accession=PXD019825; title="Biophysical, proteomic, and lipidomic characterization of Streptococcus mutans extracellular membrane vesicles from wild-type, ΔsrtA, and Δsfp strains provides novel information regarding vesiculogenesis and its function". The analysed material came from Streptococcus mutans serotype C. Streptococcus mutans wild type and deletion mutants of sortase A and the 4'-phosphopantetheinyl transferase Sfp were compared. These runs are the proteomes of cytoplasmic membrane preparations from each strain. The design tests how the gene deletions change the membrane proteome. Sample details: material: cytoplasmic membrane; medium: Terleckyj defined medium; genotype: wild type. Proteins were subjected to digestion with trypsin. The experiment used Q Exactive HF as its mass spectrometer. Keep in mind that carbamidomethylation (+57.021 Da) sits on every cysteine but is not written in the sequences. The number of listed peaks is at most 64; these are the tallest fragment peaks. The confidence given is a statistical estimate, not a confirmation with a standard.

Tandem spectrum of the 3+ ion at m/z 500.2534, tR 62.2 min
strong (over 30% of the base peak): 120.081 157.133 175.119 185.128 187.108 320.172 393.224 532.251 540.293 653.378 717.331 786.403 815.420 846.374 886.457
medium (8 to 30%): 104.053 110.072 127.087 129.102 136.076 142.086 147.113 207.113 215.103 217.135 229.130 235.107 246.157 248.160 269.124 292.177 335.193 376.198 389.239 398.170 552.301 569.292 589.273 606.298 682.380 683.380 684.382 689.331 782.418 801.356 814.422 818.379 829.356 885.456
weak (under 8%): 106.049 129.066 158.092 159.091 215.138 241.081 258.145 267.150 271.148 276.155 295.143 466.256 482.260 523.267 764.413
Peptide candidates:
1. RYPDGQELFFAR	99%
PTMs: none
Chemical formula: C69H99N19O19
Mass error: +1.3 ppm
Protein: Citrate lyase subunit beta (citE, A0AAX1K3W3)
Organism: Streptococcus mutans
Precursor neutral mass: 1497.738 Da
Order taken from the database: R1-Y2, P3-D4
Peak annotations: y4 (540.293), imm(F) (120.081), y3 (393.224), b7 (846.374), b4 (532.251), y5 (653.378), b2 (320.172), y1 (175.119), b6 (717.331), y6 (782.418), b5 (589.273), a7 (818.379), imm(Y) (136.076), y2 (246.157), int(PDGQ) (398.170), a6 (689.331), y2-NH3 (229.130), a2 (292.177), b7-NH3 (829.356), y3-NH3 (376.198), b5^2 (295.143), y1-NH3 (158.092), y4-NH3 (523.267), y6-H2O (764.413)
Likely also present: IAMLSFSTK [z=2] - y1 (147.113), b2 (185.128), y2 (248.160), y3 (335.193), y4 (482.260), y5 (569.292), y6 (682.380)